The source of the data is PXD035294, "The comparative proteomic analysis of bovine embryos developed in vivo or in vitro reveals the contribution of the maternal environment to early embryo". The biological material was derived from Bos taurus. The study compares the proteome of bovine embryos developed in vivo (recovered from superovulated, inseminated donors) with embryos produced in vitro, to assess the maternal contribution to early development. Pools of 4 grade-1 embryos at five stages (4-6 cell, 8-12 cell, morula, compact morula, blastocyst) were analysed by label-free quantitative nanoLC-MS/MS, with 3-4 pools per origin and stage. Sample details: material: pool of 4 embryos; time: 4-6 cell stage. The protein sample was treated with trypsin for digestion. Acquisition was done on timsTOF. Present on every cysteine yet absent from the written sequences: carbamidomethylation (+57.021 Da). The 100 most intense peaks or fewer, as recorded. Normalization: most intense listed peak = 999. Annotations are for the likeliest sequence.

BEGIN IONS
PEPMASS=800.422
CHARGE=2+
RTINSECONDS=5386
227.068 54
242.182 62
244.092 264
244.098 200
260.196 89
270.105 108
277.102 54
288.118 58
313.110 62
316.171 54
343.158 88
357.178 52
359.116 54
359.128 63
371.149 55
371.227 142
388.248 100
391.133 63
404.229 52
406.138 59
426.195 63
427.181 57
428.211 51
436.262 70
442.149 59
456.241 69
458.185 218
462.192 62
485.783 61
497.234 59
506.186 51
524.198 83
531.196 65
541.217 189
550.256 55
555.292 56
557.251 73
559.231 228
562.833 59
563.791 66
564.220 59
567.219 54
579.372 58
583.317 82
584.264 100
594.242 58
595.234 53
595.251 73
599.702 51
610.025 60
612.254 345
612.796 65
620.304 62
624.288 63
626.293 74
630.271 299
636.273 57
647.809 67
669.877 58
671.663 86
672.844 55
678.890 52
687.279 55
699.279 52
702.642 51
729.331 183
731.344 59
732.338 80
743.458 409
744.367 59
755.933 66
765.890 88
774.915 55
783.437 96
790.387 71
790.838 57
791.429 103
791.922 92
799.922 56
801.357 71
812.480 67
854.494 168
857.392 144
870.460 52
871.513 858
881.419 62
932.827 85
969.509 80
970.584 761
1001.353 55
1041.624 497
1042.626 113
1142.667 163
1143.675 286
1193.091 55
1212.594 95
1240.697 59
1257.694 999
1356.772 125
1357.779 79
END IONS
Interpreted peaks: 260.196 = y2, 388.248 = y3, 743.458 = y6, 871.513 = y7, 436.262 = y7²⁺, 970.584 = y8, 1041.624 = y9, 1142.667 = y10, 1257.694 = y11, 1356.772 = y12, 678.890 = y12²⁺, 244.092 = b2, 343.158 = b3, 458.185 = b4, 559.231 = b5, 630.271 = b6, 729.331 = b7, 857.392 = b8, 1212.594 = b11, 242.182 = y2-H2O, 371.227 = y3-NH3, 854.494 = y7-NH3, 562.833 = y10-H2O²⁺, 669.877 = y12-H2O²⁺, 227.068 = b2-NH3, 541.217 = b5-H2O, 612.254 = b6-H2O, 791.429 = precursor-H2O²⁺, 270.105 = internal DTA-H2O, 288.118 = internal DTA, 428.211 = internal AVQE, 1042.626 = y9 M+1, 1357.779 = y12 M+1
Peptide matches: {"DQVDTAVQELLQLK": "strong"}
Elemental formula: C69H118N18O25; Calculated monoisotopic mass: 1598.8516 Da; Backbone bonds with an ion: 9 of 13; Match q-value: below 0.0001; Species: Bos taurus; Measured neutral mass: 1598.829 Da; Stretches of unproven order: D1-Q2, E9-L11, L13-K14